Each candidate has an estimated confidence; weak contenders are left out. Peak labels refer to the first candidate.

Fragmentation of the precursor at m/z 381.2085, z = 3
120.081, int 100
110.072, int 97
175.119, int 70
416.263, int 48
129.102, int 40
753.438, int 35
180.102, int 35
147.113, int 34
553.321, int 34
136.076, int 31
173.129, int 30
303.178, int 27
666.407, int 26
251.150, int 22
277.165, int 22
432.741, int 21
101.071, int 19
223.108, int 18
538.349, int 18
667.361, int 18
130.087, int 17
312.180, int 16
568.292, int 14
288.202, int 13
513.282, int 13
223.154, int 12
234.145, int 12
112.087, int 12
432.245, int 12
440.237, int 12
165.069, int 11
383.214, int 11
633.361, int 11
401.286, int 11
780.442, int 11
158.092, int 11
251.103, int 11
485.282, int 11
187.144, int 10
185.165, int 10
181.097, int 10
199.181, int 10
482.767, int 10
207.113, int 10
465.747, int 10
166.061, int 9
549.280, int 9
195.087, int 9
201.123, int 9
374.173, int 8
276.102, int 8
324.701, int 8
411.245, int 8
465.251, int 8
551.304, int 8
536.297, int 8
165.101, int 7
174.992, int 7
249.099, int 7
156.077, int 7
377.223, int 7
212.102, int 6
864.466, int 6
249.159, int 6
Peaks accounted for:
175.119 y1+ +R
303.178 y2+ +Q
416.263 y3+ +L
553.321 y4+ +H
277.165 y4++
666.407 y5+ +L
753.438 y6+ +S
377.223 y6++
158.092 y1-NH3+
536.297 y4-NH3+
864.466 y7-NH3+
432.245 y7-H2O++
432.741 y7-NH3++
101.071 immonium Q
110.072 immonium H
112.087 immonium R-NH3
Proposed peptide: IM[Oxidation]QSLHLQR
Estimated confidence: very strong
Modified residues: oxidation on M2; Share of listed intensity explained: 39%; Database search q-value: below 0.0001; Taxon: Homo sapiens; Order not fixed by the main ion series: I1-Q3

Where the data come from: This one is from Homo sapiens. Sample details: strain: VCaP; material: prostate cancer cell line. The protease used was trypsin. The instrument was Q Exactive Plus, and the fragmentation method was HCD.